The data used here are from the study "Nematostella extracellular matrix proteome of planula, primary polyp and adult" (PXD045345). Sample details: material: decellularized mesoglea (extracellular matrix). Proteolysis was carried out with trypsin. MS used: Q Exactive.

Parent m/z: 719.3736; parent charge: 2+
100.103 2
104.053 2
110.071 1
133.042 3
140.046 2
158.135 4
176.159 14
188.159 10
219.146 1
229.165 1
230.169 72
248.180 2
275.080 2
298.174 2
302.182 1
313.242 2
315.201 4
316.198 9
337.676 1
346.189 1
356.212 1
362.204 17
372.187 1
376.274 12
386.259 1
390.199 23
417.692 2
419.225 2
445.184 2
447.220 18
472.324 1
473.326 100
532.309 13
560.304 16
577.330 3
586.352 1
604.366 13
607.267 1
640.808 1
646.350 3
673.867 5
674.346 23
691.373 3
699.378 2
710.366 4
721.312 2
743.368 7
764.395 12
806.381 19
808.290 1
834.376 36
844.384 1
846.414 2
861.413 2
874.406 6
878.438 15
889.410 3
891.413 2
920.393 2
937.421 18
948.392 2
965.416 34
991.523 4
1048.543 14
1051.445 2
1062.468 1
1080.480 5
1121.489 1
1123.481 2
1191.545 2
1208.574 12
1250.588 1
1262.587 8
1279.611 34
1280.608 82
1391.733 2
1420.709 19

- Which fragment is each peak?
  imm M at 104.053; imm C(cam) at 133.042; whole tag at 230.169; int(NC(cam)) at 275.080; a1 at 362.204; y1 at 376.274; b1 at 390.199; a2 at 419.225; int(GLNC(cam)) at 445.184; b2 at 447.220; y2 at 473.326; a3 at 532.309; b3 at 560.304; y3-H2O at 586.352; y3 at 604.366; a4 at 646.350; b4 at 674.346; prec-H2O 2+ at 710.366; y4 at 764.395; a5 at 806.381; b5 at 834.376; y5-NH3 at 861.413; y5 at 878.438; a6 at 937.421; b6-NH3 at 948.392; b6 at 965.416; y6 at 991.523; y7 at 1048.543; b7 at 1062.468

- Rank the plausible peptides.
  (tmt)-C(cam)GLNC(cam)MPK(tmt) (prob. 0.99)

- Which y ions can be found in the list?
  y1, y2, y3, y4, y5, y6 and y7.